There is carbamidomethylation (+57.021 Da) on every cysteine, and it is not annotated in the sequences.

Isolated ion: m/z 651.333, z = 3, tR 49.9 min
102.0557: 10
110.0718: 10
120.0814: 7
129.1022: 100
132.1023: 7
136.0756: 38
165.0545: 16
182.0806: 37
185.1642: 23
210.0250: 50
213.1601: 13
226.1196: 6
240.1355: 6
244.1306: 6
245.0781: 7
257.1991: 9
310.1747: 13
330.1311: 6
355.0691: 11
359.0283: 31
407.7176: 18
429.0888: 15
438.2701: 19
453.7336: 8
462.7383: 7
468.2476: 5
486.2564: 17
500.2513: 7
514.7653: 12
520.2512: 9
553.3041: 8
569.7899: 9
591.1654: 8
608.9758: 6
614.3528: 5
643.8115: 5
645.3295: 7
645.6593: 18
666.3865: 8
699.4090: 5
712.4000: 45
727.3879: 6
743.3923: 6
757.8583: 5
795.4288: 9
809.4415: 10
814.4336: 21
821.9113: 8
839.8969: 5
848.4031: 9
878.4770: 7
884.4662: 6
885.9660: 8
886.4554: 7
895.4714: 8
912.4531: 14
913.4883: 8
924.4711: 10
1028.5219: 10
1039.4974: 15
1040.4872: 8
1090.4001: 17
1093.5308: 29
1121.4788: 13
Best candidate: KKEAELDVN[+0.9840]EELDKKY
Confidence in the match: almost certain, 99%
Competing matches: none in contention
Backbone bonds with an ion: 12 of 15 | Protein match: Platelet-activating factor acetylhydrolase IB subunit beta (PAFAH1B1, P43034) | Location: 32-47 | Precursor neutral mass: 1950.977 Da | Order not fixed by the main ion series: E3-L6
Peaks accounted for:
102.0557: 10 "immonium E"
110.0718: 10 "unknown"
120.0814: 7 "unknown"
129.1022: 100 "b2++"
132.1023: 7 "unknown"
136.0756: 38 "immonium Y"
165.0545: 16 "unknown"
182.0806: 37 "y1+"
185.1642: 23 "unknown"
210.0250: 50 "unknown"
213.1601: 13 "unknown"
226.1196: 6 "unknown"
240.1355: 6 "unknown"
244.1306: 6 "internal DK"
245.0781: 7 "internal N[+0.9840]E"
257.1991: 9 "b2+"
310.1747: 13 "y2+"
330.1311: 6 "internal EAE"
355.0691: 11 "unknown"
359.0283: 31 "unknown"
407.7176: 18 "b7++"
429.0888: 15 "unknown"
438.2701: 19 "y3+"
453.7336: 8 "y7-H2O++"
462.7383: 7 "y7++"
468.2476: 5 "unknown"
486.2564: 17 "internal ELDK"
500.2513: 7 "unknown"
514.7653: 12 "b9++"
520.2512: 9 "y8++"
553.3041: 8 "y4+"
569.7899: 9 "y9++"
591.1654: 8 "unknown"
608.9758: 6 "unknown"
614.3528: 5 "unknown"
643.8115: 5 "b11++"
645.3295: 7 "parent-H2O+++"
645.6593: 18 "parent-NH3+++"
666.3865: 8 "y5+"
699.4090: 5 "b6+"
712.4000: 45 "unknown"
727.3879: 6 "unknown"
743.3923: 6 "unknown"
757.8583: 5 "b13++"
795.4288: 9 "y6+"
809.4415: 10 "unknown"
814.4336: 21 "b7+"
821.9113: 8 "b14++"
839.8969: 5 "y14-NH3++"
848.4031: 9 "y14++"
878.4770: 7 "unknown"
884.4662: 6 "unknown"
885.9660: 8 "b15++"
886.4554: 7 "unknown"
895.4714: 8 "b8-H2O+"
912.4531: 14 "y15++"
913.4883: 8 "b8+"
924.4711: 10 "y7+"
1028.5219: 10 "b9+"
1039.4974: 15 "y8+"
1040.4872: 8 "unknown"
1090.4001: 17 "unknown"
1093.5308: 29 "unknown"
1121.4788: 13 "unknown"

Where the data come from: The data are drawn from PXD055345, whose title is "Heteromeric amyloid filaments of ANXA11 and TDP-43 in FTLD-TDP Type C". organism=Homo sapiens. Sample conditions: material: prefrontal cortex, sarkosyl-insoluble filament extract; clinical group: FTLD-TDP type C; extract: sarkosyl-insoluble, chymotrypsin digest; fraction: 1. Cleavage enzyme: chymotrypsin. Precursors were fragmented using HCD; instrument: Q Exactive Plus.